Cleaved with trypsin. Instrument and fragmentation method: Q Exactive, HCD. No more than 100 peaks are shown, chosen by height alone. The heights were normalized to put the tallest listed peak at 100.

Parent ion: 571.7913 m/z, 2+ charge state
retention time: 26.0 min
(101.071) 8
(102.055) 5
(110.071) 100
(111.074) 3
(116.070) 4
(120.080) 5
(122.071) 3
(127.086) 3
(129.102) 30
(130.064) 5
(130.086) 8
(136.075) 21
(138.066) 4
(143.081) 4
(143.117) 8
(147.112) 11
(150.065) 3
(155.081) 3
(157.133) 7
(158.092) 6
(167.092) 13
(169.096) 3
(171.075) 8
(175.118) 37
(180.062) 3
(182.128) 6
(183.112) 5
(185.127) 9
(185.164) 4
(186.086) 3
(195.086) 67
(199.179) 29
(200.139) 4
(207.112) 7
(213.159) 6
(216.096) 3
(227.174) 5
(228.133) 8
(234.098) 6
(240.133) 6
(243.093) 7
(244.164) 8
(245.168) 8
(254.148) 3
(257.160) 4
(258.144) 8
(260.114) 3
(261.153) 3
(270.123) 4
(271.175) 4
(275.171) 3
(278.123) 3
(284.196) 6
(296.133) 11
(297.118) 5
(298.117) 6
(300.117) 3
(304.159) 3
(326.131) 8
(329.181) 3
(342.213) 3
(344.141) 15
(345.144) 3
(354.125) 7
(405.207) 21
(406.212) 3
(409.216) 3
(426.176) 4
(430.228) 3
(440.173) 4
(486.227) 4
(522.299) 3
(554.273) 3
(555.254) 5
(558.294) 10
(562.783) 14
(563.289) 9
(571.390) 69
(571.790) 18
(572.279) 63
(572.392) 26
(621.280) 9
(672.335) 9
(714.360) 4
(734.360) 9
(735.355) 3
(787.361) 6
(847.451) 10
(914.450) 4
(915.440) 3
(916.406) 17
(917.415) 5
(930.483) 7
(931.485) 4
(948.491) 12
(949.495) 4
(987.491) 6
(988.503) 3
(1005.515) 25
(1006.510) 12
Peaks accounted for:
y1 +R	175.118
y2 +E	304.159
y3 +T	405.207
y5 +TD	621.280
y6 +L	734.360
y7 +L	847.451
y8 +T	948.491
y9 +G	1005.515
b2 +HG	195.086
b3 +T	296.133
b4 +L	409.216
b5 +L	522.299
y1-NH3	158.092
y8-H2O	930.483
b3-H2O	278.123
a2	167.092
parent-H2O^2+	562.783
parent^2+	571.790
imm. E	102.055
imm. H	110.071
imm. H iso1	111.074
y3 iso1	406.212
parent-H2O^2+ iso1	563.289
y8-H2O iso1	931.485
y8 iso1	949.495
y9 iso1	1006.510
ID: HGTLLTDTER (very high)
Molecular formula: C47H79N15O18
Explained intensity: 40%
Precursor neutral mass: 1141.568 Da
Likely co-fragmented peptide: LIEDNPSQAR (2+, m/z 571.79): b2 227.174, y5 558.294, y6 672.335, y7 787.361, y8 916.406